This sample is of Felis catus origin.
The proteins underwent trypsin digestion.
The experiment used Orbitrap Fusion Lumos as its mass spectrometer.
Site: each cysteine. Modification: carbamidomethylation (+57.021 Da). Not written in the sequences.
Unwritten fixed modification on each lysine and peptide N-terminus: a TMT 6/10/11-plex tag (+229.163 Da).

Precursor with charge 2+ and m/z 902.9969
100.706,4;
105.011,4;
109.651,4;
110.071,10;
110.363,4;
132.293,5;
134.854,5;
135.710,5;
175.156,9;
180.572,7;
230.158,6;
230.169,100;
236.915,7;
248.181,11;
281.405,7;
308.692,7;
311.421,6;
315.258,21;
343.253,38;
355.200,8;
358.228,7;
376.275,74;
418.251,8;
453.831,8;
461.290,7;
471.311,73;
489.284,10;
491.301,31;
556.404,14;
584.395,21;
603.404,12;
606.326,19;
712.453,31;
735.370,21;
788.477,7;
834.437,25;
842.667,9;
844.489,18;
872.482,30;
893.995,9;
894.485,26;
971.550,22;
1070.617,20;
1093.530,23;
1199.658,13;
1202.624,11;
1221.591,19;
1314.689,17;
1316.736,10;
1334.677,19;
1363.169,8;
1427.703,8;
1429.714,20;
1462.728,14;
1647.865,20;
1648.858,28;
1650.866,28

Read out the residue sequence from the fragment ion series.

A neutral mass of 1803.979 Da follows from the precursor at m/z 902.9969 with charge 2+.

For the y series, read from the C-terminus and start from water plus a proton (19.018):
y1 376.275: +357.257 = K(+229.16)
y2 491.301: +115.026 = D
y3 606.326: +115.025 = D
y4 735.370: +129.044 = E
y5 834.437: +99.067 = V
y7 1093.530: +259.093 = possibly C(+57.02) + V, or M + Q (order not shown)
y8 1221.591: +128.061 = Q
y9 1334.677: +113.086 = L/I
y10 1462.728: +128.051 = Q
MH+ - last y ion: 342.26 = L/I with the terminal +229.16

Starting from a proton (1.007), the b series reads from the N-terminus:
b1 343.253: +342.246 = L/I with the terminal +229.16
b2 471.311: +128.058 = Q
b3 584.395: +113.084 = L/I
b4 712.453: +128.058 = Q
b5 872.482: +160.029 = C(+57.02)
b6 971.550: +99.068 = V
b7 1070.617: +99.067 = V
b8 1199.658: +129.041 = E
b9 1314.689: +115.031 = D
b10 1429.714: +115.025 = D
Last b -> MH+ - H2O (whole peptide): 357.26 = K(+229.16)

The matched sequence, LQIQCVVEDDK, has a theoretical mass of 1803.981 Da. The mass differences alone cannot distinguish L from I.

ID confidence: almost certain
Assignments: y1 = 376.275, y2 = 491.301, y3 = 606.326, y4 = 735.370, y5 = 834.437, y7 = 1093.530, y8 = 1221.591, y9 = 1334.677, y10 = 1462.728, b1 = 343.253, b2 = 471.311, b3 = 584.395, b4 = 712.453, b5 = 872.482, b6 = 971.550, b7 = 1070.617, b8 = 1199.658, b9 = 1314.689, b10 = 1429.714, a1 = 315.258, a3 = 556.404, a5 = 844.489, precursor-H2O(2+) = 893.995, precursor-NH3(2+) = 894.485, tag ion = 230.169